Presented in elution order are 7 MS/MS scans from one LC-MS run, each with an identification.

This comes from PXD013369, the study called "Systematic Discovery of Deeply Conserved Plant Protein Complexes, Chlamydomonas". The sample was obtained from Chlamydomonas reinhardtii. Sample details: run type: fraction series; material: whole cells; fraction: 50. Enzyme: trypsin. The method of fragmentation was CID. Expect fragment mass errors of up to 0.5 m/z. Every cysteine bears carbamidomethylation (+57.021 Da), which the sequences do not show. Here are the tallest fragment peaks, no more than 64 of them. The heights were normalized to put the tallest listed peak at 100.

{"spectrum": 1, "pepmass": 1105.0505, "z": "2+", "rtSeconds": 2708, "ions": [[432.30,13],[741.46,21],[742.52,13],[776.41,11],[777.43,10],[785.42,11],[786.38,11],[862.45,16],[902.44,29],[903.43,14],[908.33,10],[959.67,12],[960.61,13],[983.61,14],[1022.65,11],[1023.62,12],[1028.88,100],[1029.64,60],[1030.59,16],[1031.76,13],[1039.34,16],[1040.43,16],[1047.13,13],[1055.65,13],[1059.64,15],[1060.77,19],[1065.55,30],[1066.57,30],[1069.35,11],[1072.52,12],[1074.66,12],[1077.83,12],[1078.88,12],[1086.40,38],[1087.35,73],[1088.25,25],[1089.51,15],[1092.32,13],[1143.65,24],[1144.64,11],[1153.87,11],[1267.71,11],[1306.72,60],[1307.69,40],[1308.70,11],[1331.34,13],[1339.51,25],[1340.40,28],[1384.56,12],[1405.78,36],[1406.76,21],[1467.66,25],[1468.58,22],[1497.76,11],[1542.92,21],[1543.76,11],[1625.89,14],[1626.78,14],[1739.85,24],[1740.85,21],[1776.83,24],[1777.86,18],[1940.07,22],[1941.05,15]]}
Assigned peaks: 432.30 -> y4; 741.46 -> y7; 742.52 -> y7 iso1; 786.38 -> b7-NH3; 902.44 -> b8; 903.43 -> b8 iso1; 983.61 -> y9; 1039.34 -> y18++; 1065.55 -> b9; 1143.65 -> y10; 1144.64 -> y10 iso1; 1306.72 -> y11; 1307.69 -> y11 iso1; 1339.51 -> b11; 1405.78 -> y12; 1406.76 -> y12 iso1; 1467.66 -> b12; 1468.58 -> b12 iso1; 1625.89 -> y14; 1626.78 -> y14 iso1; 1739.85 -> y15; 1740.85 -> y15 iso1; 1776.83 -> b15; 1777.86 -> b15 iso1; 1940.07 -> y17; 1941.05 -> y17 iso1
Interpretation: MHSINGYVYCNQPLVTIAK picked at isotope +1 [confident]

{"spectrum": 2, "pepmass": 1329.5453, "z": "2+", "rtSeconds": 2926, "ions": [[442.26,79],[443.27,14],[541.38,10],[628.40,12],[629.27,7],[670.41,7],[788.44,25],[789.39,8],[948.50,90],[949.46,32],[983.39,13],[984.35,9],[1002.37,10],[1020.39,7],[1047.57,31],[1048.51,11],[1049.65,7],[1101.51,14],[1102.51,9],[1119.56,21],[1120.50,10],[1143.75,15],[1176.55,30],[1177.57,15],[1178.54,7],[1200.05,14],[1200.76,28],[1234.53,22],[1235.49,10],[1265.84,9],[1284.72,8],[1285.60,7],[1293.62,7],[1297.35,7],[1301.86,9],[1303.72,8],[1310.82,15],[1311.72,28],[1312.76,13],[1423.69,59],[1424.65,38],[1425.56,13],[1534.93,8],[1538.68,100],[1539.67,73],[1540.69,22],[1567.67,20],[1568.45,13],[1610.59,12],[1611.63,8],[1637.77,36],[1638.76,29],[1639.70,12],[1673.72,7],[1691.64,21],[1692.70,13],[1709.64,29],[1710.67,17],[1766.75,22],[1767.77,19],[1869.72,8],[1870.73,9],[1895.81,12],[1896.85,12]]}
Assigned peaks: 442.26 -> y4; 443.27 -> y4 iso1; 541.38 -> y5; 628.40 -> y6; 788.44 -> y7; 789.39 -> y7 iso1; 948.50 -> y8; 949.46 -> y8 iso1; 1002.37 -> b9-H2O; 1020.39 -> b9; 1047.57 -> y9; 1048.51 -> y9 iso1; 1101.51 -> b10-H2O; 1102.51 -> b10-H2O iso1; 1119.56 -> b10; 1120.50 -> b10 iso1; 1143.75 -> y20++; 1176.55 -> y10; 1177.57 -> y10 iso1; 1200.05 -> y21++; 1234.53 -> b11; 1235.49 -> b11 iso1; 1293.62 -> a12; 1423.69 -> y12; 1424.65 -> y12 iso1; 1538.68 -> y13; 1539.67 -> y13 iso1; 1610.59 -> b14; 1611.63 -> b14 iso1; 1637.77 -> y14; 1638.76 -> y14 iso1; 1691.64 -> b15-H2O; 1692.70 -> b15-H2O iso1; 1709.64 -> b15; 1710.67 -> b15 iso1; 1766.75 -> y15; 1767.77 -> y15 iso1; 1869.72 -> b16; 1870.73 -> b16 iso1; 1895.81 -> y16; 1896.85 -> y16 iso1
Interpretation: EELGMSDEEVDSCEVCCSVPIGR picked at isotope +1 [confident]

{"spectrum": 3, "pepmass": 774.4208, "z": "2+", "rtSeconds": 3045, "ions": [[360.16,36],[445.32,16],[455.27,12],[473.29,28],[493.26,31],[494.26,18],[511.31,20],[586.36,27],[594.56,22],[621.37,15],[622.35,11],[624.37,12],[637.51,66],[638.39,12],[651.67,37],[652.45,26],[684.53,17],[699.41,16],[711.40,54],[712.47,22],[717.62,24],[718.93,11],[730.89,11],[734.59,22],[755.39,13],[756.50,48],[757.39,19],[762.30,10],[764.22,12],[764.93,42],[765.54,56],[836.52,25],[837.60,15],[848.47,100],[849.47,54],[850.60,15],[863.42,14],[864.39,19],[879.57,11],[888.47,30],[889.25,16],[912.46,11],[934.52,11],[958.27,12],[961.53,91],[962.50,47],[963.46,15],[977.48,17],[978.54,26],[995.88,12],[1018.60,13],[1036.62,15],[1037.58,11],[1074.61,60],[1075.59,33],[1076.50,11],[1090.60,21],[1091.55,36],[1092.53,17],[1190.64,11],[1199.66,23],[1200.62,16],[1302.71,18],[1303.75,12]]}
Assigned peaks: 360.16 -> b3; 445.32 -> a4; 455.27 -> b4-H2O; 473.29 -> b4; 493.26 -> y4-H2O; 511.31 -> y4; 586.36 -> b5; 594.56 -> y10++; 624.37 -> y5; 699.41 -> b6; 711.40 -> y6; 712.47 -> y6 iso1; 717.62 -> y12++; 764.93 -> precursor-H2O++; 836.52 -> b7; 837.60 -> b7 iso1; 848.47 -> y7; 849.47 -> y7 iso1; 961.53 -> y8; 962.50 -> y8 iso1; 1018.60 -> b9-H2O; 1036.62 -> b9; 1037.58 -> b9 iso1; 1074.61 -> y9; 1075.59 -> y9 iso1; 1199.66 -> b10; 1200.62 -> b10 iso1; 1302.71 -> y11; 1303.75 -> y11 iso1
Interpretation: LMDIIIHSLYSNK picked at isotope +1 [confident]

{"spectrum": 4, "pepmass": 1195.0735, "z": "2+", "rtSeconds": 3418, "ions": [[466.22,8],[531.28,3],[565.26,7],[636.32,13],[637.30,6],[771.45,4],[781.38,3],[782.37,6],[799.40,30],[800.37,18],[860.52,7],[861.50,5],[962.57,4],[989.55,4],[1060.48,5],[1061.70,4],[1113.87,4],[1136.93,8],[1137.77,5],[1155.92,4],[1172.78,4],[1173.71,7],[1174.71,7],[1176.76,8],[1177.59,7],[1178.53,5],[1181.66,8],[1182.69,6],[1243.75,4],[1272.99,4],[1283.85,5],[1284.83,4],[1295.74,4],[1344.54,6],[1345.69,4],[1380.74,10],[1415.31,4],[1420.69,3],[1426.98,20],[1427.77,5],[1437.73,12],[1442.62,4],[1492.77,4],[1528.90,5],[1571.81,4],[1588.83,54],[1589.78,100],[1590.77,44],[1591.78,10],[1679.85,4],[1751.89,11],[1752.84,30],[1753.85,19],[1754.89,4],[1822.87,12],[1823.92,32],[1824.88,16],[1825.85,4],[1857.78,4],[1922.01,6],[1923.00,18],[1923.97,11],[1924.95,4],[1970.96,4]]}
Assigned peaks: 466.22 -> b4; 531.28 -> y5; 565.26 -> b5; 636.32 -> b6; 637.30 -> b6 iso1; 771.45 -> a7; 781.38 -> b7-H2O; 782.37 -> b7-NH3; 799.40 -> b7; 800.37 -> b7 iso1; 1136.93 -> y19++; 1181.66 -> y10; 1182.69 -> y10 iso1; 1344.54 -> y11; 1345.69 -> y11 iso1; 1571.81 -> y13-NH3; 1588.83 -> y13; 1751.89 -> y14; 1822.87 -> y15; 1922.01 -> y16
Interpretation: DHNVVAYPFYGYWEDIGTIK picked at isotope +2 [probable]

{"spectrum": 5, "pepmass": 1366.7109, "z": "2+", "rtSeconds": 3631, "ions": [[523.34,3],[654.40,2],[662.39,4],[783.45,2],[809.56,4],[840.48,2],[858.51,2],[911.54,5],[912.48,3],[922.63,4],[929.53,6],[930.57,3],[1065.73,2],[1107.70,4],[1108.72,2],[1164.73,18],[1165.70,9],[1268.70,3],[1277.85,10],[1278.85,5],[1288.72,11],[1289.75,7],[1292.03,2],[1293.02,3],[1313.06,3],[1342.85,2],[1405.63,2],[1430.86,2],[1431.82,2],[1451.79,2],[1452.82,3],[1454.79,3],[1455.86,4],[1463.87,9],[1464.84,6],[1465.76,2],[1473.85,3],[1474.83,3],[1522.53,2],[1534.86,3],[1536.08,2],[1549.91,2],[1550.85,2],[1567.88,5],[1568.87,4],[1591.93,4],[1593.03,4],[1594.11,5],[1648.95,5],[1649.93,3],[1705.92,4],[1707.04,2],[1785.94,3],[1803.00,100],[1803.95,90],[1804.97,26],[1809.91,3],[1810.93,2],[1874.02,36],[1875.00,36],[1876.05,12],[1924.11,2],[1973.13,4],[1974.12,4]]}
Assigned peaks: 654.40 -> b6-H2O; 662.39 -> y6; 809.56 -> y7; 840.48 -> b8-H2O; 858.51 -> b8; 911.54 -> b9-H2O; 922.63 -> y8; 929.53 -> b9; 930.57 -> b9 iso1; 1065.73 -> b11-H2O; 1107.70 -> y10; 1108.72 -> y10 iso1; 1164.73 -> y11; 1165.70 -> y11 iso1; 1268.70 -> b14; 1277.85 -> y12; 1278.85 -> y12 iso1; 1454.79 -> b15; 1463.87 -> y13; 1464.84 -> y13 iso1; 1534.86 -> y14; 1549.91 -> b16-H2O; 1567.88 -> b16; 1568.87 -> b16 iso1; 1591.93 -> y15; 1593.03 -> y15 iso1; 1648.95 -> y16; 1649.93 -> y16 iso1; 1705.92 -> y17; 1707.04 -> y17 iso1; 1785.94 -> y18-NH3; 1803.00 -> y18; 1803.95 -> y18 iso1; 1809.91 -> b19; 1810.93 -> b19 iso1; 1874.02 -> y19; 1875.00 -> y19 iso1; 1973.13 -> y20; 1974.12 -> y20 iso1
Interpretation: VALMEQSVAPGGGAWLGGQLFSAMVVR picked at isotope +1 [confident]

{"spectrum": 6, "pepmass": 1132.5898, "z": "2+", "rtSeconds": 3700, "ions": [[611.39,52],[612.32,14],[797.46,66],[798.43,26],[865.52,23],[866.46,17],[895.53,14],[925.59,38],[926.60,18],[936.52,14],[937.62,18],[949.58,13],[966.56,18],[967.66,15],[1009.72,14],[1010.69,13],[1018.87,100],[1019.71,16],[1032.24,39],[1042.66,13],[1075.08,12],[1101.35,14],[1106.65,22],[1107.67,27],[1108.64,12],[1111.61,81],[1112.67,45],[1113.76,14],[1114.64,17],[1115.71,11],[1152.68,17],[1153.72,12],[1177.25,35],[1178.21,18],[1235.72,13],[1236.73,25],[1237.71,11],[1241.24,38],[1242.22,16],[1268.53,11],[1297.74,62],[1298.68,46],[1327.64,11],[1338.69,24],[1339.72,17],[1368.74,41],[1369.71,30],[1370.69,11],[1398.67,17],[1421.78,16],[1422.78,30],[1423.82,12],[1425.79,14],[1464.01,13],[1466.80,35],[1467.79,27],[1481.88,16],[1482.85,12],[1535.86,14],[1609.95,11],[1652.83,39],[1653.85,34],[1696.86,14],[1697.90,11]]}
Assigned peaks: 611.39 -> y5; 612.32 -> y5 iso1; 797.46 -> y6; 798.43 -> y6 iso1; 895.53 -> b8; 925.59 -> y7; 926.60 -> y7 iso1; 949.58 -> b9-NH3; 966.56 -> b9; 1018.87 -> y16++; 1075.08 -> y17++; 1111.61 -> y8; 1112.67 -> y8 iso1; 1152.68 -> b10; 1153.72 -> b10 iso1; 1297.74 -> y9; 1298.68 -> y9 iso1; 1338.69 -> b11; 1339.72 -> b11 iso1; 1368.74 -> y10; 1369.71 -> y10 iso1; 1466.80 -> b12; 1467.79 -> b12 iso1; 1481.88 -> y11; 1482.85 -> y11 iso1; 1609.95 -> y12; 1652.83 -> b13; 1653.85 -> b13 iso1; 1696.86 -> y13; 1697.90 -> y13 iso1
Interpretation: NLPELSQLAWWQWPEPLR picked at isotope +1 [confident]

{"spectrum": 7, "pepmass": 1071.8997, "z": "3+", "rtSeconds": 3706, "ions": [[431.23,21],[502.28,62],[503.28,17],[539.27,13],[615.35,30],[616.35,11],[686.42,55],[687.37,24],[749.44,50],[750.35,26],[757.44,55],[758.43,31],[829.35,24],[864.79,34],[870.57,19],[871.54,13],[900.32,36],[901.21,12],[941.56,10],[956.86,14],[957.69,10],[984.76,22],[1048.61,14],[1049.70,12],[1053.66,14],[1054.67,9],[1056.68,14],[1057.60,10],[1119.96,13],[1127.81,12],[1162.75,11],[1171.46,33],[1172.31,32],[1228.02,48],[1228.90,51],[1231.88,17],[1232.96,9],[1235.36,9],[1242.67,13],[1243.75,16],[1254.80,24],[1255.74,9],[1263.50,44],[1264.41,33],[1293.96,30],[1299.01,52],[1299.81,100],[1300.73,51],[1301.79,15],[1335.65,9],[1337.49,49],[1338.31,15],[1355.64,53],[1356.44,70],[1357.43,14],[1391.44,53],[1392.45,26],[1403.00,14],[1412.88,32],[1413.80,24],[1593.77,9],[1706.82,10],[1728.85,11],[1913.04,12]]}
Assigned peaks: 431.23 -> y3; 502.28 -> y4; 503.28 -> y4 iso1; 539.27 -> b5; 615.35 -> y5; 616.35 -> y5 iso1; 686.42 -> y6; 687.37 -> y6 iso1; 749.44 -> b7; 750.35 -> b7 iso1; 757.44 -> y7; 758.43 -> y7 iso1; 829.35 -> b17++; 864.79 -> b18++; 870.57 -> y8; 871.54 -> y8 iso1; 900.32 -> b19++; 941.56 -> y9; 956.86 -> b20++; 1048.61 -> b10; 1049.70 -> b10 iso1; 1056.68 -> y10; 1057.60 -> y10 iso1; 1162.75 -> b25-H2O++; 1171.46 -> b25++; 1228.02 -> b26++; 1242.67 -> y12; 1254.80 -> b27-H2O++; 1263.50 -> b27++; 1299.01 -> b28++; 1337.49 -> y28++; 1355.64 -> b29++; 1391.44 -> b30++; 1412.88 -> y14; 1413.80 -> y14 iso1; 1728.85 -> b18; 1913.04 -> b20
Interpretation: LEPQAPLPSDPN[Deamidated]AAALAAALGDADAIAAIAQQR picked at isotope +2 [probable]